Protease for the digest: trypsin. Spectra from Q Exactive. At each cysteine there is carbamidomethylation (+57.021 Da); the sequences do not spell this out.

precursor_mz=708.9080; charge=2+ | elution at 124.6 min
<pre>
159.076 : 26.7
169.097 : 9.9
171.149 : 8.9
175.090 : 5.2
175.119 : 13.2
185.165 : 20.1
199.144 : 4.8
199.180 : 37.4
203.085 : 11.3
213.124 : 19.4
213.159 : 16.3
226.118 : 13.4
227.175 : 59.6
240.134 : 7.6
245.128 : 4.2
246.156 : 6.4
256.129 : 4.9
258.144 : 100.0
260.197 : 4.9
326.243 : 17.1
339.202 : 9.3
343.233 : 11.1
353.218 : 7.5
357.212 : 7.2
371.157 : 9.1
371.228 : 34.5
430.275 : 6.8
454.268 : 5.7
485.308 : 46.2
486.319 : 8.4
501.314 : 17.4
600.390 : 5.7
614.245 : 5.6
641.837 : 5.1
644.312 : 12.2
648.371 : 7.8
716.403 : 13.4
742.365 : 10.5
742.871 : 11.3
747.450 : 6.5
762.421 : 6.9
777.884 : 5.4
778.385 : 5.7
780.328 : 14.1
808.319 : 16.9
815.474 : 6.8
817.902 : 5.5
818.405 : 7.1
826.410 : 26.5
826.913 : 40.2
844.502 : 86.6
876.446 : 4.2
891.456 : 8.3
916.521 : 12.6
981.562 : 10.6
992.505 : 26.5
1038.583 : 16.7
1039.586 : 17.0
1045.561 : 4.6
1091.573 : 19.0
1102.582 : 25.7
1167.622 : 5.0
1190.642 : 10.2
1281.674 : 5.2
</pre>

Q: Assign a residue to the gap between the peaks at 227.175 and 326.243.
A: The interval measures 99.068 and matches valine (V), residue mass 99.068.

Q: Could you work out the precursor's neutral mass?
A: Neutral mass = 2 × (m/z − 1.00728) = 1415.801 Da.

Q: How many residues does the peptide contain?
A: Residue count: 12.

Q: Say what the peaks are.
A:
mz,ion
260.197,y2
485.308,y4
648.371,y5
762.421,y6
891.456,y7
992.505,y8
1091.573,y9
1190.642,y10
227.175,b2
326.243,b3
371.228,y3-NH3
199.180,a2
339.202,int. PQL

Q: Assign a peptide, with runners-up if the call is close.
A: LLVVTENYPQLK
How sure: 0.99
Probable second peptide in the scan: SAVIVPASDNEGHPFVAALAR (3+), giving b2 159.076, y1 175.119, y2 246.156, b3 258.144, y4 430.275, y5 501.314, y7 747.450, y8 844.502, y9 981.562, y10 1038.583, y11 1167.622, y12 1281.674